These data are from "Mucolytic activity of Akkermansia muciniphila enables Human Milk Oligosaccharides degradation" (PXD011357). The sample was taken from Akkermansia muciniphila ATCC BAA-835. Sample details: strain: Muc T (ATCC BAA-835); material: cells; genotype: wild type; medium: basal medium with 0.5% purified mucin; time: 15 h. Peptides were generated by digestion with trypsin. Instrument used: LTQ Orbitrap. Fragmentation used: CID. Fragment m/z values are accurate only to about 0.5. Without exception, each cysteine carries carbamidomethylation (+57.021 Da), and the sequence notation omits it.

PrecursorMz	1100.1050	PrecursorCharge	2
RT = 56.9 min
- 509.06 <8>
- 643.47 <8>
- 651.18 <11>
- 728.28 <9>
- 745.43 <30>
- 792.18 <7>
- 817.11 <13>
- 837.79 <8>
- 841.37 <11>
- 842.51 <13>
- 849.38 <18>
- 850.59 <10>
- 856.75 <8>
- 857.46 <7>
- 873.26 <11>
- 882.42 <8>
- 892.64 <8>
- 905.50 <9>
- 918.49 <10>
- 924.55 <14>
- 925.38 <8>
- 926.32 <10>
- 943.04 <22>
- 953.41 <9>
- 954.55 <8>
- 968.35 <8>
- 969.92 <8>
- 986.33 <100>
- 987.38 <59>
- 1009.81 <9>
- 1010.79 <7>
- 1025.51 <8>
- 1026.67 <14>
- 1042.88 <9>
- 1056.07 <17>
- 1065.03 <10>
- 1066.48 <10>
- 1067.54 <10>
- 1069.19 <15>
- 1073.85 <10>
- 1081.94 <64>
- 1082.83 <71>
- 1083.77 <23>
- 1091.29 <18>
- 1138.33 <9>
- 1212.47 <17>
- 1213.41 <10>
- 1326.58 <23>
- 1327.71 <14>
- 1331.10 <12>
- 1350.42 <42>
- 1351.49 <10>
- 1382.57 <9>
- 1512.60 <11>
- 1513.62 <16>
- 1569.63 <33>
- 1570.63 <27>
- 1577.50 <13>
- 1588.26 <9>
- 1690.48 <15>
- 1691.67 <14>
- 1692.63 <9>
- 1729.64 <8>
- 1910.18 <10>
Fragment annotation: 509.06 is y_5, 792.18 is y_8, 849.38 is y_9, 873.26 is b_8, 892.64 is y_17^2, 943.04 is y_18^2, 968.35 is y_10-H2O, 986.33 is y_10, 1042.88 is y_20^2, 1212.47 is y_12, 1326.58 is y_13, 1327.71 is y_13 iso1, 1350.42 is b_12, 1351.49 is b_12 iso1, 1512.60 is y_14, 1569.63 is y_15, 1570.63 is y_15 iso1, 1577.50 is b_15, 1729.64 is b_17-H2O
First choice: NLSTTLGWNLIHGGLLGSFAK 99%
Molecular formula: C101H159N27O28; Theoretical neutral mass: 2198.1848 Da; Intensity explained: 37%; Bond coverage: 12 of 20; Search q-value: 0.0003; Protein match: Uncharacterized protein (Amuc_0435, B2UNG1); Protein positions: 132-152; Protein's organism: Akkermansia muciniphila; Residues the ladder does not order: L2-S3, T5-L6, G14-L15, G17-K21